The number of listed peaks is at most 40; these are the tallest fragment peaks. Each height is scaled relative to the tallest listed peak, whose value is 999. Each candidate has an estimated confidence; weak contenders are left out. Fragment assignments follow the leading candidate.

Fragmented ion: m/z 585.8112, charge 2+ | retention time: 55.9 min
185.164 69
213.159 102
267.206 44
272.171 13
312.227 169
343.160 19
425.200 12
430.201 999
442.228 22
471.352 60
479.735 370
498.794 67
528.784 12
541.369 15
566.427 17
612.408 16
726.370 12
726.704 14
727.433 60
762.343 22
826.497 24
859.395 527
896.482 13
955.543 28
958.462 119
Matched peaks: 762.343 [y6] | 859.395 [y7] | 430.201 [y7++] | 958.462 [y8] | 479.735 [y8++] | 213.159 [b2] | 312.227 [b3] | 185.164 [a2]
Putative IDs:
1) LVVPPMTEER - probable, 90%
Mods: none
Elemental formula: C51H87N13O16S
Theoretical neutral mass: 1169.6114 Da
Error: -3.1 ppm
Share of listed intensity explained: 84%
Bond coverage: 3 of 9

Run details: The peptides result from digestion with trypsin. Run on LTQ Orbitrap Velos, fragmented with CID.